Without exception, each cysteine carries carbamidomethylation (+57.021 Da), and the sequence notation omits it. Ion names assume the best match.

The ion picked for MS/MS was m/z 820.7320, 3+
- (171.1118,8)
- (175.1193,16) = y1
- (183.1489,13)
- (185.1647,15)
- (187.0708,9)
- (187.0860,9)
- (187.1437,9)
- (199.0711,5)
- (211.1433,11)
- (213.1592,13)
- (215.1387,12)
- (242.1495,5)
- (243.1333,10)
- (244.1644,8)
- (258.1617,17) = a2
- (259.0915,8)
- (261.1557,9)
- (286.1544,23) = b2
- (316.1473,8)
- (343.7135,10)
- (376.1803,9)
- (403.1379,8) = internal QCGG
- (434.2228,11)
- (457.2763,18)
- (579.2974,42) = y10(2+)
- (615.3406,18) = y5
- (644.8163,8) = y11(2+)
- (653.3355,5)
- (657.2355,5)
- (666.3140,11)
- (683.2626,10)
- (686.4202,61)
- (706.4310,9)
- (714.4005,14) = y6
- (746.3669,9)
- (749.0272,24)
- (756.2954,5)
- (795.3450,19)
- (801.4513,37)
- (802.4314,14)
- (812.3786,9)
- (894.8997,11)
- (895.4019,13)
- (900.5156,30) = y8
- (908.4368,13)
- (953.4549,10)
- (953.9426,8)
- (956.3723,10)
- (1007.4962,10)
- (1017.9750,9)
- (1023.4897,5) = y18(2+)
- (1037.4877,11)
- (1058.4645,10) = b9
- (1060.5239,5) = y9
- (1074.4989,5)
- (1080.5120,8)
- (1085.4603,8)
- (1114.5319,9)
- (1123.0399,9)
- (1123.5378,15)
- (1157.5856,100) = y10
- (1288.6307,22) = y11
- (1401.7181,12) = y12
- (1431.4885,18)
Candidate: VWQCGGQLEIMPCSVVGHVFR via the M+1 peak
ID confidence: 0.90
Molecular formula: C108H167N31O29S3
From protein: Polypeptide N-acetylgalactosaminyltransferase 3 (GALNT3, Q14435)
Location: 398-418
Precursor neutral mass: 2459.174 Da (M+1 peak)
Order taken from the database: V1-W2, C4-E9, S14-V15, G17-F20

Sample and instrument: The sample is from Homo sapiens. Conditions of this sample: material: colon mucosal biopsy (sigmoid colon); clinical group: healthy; treatment: snap frozen; time: 0 min before stabilization; method: label-free nanoLC-MS/MS, Q Exactive Plus, positive HCD. Digested with trypsin. The data were collected using HCD fragmentation.